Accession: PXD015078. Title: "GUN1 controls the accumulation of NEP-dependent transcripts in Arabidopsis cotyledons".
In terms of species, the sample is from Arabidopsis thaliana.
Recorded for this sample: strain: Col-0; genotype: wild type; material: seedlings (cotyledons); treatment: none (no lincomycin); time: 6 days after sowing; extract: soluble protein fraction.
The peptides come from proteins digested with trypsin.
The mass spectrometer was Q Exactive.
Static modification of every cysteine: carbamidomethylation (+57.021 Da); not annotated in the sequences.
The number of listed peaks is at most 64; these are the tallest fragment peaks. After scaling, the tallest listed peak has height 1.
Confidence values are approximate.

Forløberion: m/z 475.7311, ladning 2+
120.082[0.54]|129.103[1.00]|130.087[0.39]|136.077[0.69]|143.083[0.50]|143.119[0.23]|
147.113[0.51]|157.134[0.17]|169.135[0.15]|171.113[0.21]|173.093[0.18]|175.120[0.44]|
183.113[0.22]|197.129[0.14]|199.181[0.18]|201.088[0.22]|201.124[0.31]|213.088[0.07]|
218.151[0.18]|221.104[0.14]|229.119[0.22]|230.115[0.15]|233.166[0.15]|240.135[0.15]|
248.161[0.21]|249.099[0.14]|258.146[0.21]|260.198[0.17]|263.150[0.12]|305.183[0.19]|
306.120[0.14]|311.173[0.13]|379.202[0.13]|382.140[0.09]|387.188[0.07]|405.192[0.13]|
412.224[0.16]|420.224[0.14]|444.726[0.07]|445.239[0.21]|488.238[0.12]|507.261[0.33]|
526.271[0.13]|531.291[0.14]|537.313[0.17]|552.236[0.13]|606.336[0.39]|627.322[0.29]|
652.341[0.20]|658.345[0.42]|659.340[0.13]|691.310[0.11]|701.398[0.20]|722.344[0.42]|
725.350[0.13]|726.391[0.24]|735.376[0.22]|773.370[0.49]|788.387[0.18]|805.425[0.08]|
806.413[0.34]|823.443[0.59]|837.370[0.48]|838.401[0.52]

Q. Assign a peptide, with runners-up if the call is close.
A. IDGLM(ox)EEK (secure, 99%)

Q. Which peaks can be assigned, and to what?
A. y(1) (147.113), y(4) (552.236), y(6) (722.344), y(7) (837.370), b(2) (229.119), y(1)-H2O (129.103), y(1)-NH3 (130.087), y(3)-H2O (387.188), y(4)-CH4SO (488.238), y(6)-CH4SO (658.345), y(7)-CH4SO (773.370), a(2) (201.124), a(3) (258.146)

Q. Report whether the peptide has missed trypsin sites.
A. No.

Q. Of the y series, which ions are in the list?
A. y1, y4, y6 and y7.